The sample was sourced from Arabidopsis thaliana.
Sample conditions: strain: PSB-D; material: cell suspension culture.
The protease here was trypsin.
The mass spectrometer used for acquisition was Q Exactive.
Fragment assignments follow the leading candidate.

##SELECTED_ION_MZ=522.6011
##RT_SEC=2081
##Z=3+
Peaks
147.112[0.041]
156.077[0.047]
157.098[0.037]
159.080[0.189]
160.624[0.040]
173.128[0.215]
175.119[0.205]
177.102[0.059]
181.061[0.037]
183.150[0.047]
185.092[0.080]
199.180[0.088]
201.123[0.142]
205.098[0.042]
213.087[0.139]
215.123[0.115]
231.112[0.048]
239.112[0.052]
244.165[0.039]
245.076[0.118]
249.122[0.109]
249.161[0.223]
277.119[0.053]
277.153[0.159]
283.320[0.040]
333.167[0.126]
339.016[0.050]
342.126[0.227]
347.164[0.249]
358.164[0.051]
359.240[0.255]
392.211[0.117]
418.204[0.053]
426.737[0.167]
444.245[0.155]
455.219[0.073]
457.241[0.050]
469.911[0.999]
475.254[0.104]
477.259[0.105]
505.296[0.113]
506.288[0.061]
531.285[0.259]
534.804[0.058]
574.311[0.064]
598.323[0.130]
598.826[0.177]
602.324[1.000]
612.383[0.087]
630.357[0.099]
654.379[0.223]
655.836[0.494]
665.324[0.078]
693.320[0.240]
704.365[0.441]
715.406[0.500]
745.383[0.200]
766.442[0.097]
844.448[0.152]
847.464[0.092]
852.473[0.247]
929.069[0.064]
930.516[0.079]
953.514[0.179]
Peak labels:
* 175.12 = y1
* 342.13 = int(PDE)
* 359.24 = y3
* 426.74 = y8 2+
* 457.24 = y4-NH3
* 469.91 = y13 3+
* 477.26 = y9 2+
* 531.29 = y5
* 598.32 = y11 2+
* 598.83 = y11 2+ 13C
* 602.32 = y6
* 655.84 = y12 2+
* 693.32 = int(PDELTH)
* 704.37 = y13 2+
* 715.41 = y7
* 852.47 = y8
* 953.51 = y9
Peptide candidates:
- ASPDELTHIAGDLAR (99%)
Modifications: none
Theoretical neutral mass: 1564.7845 Da
Bond coverage: 10 of 14
Precursor neutral mass: 1564.781 Da
Residues the ladder does not order: A1-S2, E5-L6, G11-D12, L13-A14
Probably co-isolated: SLVDVLENR [z=2] - b2 201.12, y3 418.20, y5 630.36, y6 745.38, y7 844.45